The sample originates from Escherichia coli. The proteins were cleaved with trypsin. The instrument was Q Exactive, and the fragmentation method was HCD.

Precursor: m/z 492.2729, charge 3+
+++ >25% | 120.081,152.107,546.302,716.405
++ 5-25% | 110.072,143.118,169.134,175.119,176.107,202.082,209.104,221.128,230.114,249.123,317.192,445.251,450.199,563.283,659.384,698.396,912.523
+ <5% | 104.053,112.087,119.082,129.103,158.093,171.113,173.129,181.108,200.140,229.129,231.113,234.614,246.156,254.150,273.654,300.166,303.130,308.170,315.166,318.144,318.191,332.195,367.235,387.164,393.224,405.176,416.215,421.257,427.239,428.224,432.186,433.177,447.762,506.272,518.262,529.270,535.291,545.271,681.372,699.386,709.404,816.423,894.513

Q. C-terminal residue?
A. Arginine (R)

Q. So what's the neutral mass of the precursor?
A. 1473.797 Da. Working: subtract the proton mass 1.00728 from the m/z, then multiply by 3.

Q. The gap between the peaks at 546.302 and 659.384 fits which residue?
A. Gap of 113.082 observed, consistent with residue mass 113.084 for leucine or isoleucine (L/I).

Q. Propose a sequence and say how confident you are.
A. FTSNIK[Crotonyl]GLTQAAR, 0.99

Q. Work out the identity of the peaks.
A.
imm. R-NH3: 112.087
imm. F: 120.081
GL-CO internal: 143.118
y_1-NH3: 158.093
GL internal: 171.113
y_1: 175.119
SN internal: 202.082
a_2: 221.128
y_2-NH3: 229.129
TQ internal: 230.114
b_2-H2O: 231.113
y_2: 246.156
b_2: 249.123
K[Crotonyl]G internal: 254.150
y_5++: 273.654
y_3-NH3: 300.166
TSN internal: 303.130
SNI internal: 315.166
y_3: 317.192
b_3-H2O: 318.144
IK[Crotonyl]G internal: 367.235
TSNI internal: 416.215
y_4-H2O: 427.239
y_4-NH3: 428.224
b_4-H2O: 432.186
b_4-NH3: 433.177
y_4: 445.251
y_8-H2O++: 447.762
b_4: 450.199
y_5-NH3: 529.270
a_5: 535.291
b_5-H2O: 545.271
y_5: 546.302
b_5: 563.283
y_6: 659.384
y_7-H2O: 698.396
y_7: 716.405
b_7: 816.423
y_8-H2O: 894.513
y_8: 912.523

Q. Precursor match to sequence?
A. Theoretical m/z = 492.2719, thus error = +2.0 ppm.

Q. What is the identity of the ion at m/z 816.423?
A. What appears at m/z 816.423 is b_7, namely the first 7 residues (FTSNIKG), charge 1+.

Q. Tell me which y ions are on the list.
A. y1, y2, y3, y4, y5, y6, y7 and y8.

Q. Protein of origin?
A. Flagellin (fliC, P04949), residues 54 to 66.